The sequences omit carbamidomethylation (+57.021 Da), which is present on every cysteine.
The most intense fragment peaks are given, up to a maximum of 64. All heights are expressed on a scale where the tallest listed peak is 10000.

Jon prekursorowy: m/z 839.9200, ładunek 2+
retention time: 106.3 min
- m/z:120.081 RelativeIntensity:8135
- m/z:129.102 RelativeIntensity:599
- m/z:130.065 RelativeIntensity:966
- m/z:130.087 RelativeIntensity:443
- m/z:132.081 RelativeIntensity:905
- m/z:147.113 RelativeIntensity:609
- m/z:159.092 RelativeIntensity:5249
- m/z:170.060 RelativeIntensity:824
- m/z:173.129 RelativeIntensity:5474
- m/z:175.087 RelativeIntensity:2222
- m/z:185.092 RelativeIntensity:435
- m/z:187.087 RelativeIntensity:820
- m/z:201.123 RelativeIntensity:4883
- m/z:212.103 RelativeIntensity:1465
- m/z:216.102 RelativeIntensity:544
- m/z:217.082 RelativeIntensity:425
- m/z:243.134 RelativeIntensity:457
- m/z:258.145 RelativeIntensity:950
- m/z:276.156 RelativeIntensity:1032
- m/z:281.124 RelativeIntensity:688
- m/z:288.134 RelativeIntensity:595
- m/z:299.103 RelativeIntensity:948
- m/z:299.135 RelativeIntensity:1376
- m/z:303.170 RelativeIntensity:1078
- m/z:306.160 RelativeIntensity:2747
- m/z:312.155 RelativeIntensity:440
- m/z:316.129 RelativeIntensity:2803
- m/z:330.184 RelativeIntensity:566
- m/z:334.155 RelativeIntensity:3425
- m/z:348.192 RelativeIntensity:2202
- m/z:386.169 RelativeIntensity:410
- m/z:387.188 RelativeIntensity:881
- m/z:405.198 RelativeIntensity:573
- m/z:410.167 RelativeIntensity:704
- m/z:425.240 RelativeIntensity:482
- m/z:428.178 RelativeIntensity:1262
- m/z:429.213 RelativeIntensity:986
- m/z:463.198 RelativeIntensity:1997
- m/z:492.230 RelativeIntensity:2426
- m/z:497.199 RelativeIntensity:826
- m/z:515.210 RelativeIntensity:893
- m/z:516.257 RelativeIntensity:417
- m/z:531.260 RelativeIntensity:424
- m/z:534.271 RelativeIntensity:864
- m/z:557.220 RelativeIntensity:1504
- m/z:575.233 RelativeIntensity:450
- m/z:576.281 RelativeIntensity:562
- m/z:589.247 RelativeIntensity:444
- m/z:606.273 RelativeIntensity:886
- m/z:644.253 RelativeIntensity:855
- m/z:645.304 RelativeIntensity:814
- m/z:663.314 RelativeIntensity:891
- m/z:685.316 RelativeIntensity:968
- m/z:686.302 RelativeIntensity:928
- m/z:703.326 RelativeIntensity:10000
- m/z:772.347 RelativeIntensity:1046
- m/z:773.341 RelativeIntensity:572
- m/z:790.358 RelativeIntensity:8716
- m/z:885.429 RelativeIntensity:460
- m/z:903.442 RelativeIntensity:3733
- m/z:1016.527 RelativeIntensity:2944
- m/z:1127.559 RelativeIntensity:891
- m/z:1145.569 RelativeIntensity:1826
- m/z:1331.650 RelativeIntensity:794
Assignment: SLFWELLSPNSEEK, probability 75%; or SLFWEILSPNSEEK, probability 25%
Fragment matches, taking the likeliest candidate:
* 120.08 = imm F
* 129.10 = y1-H2O
* 130.09 = y1-NH3
* 147.11 = y1
* 159.09 = imm W
* 173.13 = a2
* 185.09 = internal-SP
* 201.12 = b2
* 212.10 = internal-PN
* 217.08 = internal-SE
* 243.13 = internal-EL
* 258.15 = y2-H2O
* 276.16 = y2
* 281.12 = internal-SPN-H2O
* 288.13 = internal-WE-CO
* 299.14 = internal-SPN
* 306.16 = internal-FW-CO
* 316.13 = internal-WE
* 330.18 = b3-H2O
* 334.16 = internal-FW
* 348.19 = b3
* 386.17 = internal-SPNS
* 387.19 = y3-H2O
* 405.20 = y3
* 428.18 = internal-PNSE
* 429.21 = internal-WEL
* 463.20 = internal-FWE
* 492.23 = y4
* 516.26 = b4-H2O
* 534.27 = b4
* 557.22 = internal-PNSEE
* 576.28 = internal-LFWE
* 589.25 = y5-NH3
* 606.27 = y5
* 645.30 = b5-H2O
* 663.31 = b5
* 685.32 = y6-H2O
* 686.30 = y6-NH3
* 703.33 = y6
* 772.35 = y7-H2O
* 790.36 = y7
* 885.43 = y8-H2O
* 903.44 = y8
* 1016.53 = y9
* 1127.56 = y10-H2O
* 1145.57 = y10
* 1331.65 = y11

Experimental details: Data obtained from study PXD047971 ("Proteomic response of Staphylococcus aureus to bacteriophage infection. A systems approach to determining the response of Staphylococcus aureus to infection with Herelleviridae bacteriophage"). Derived from Staphylococcus aureus. Sample conditions: strain: SA191REV (sequence type 239); material: cells; medium: LB. Proteolytic enzyme: trypsin. Mass spectrometer used: Q Exactive HF.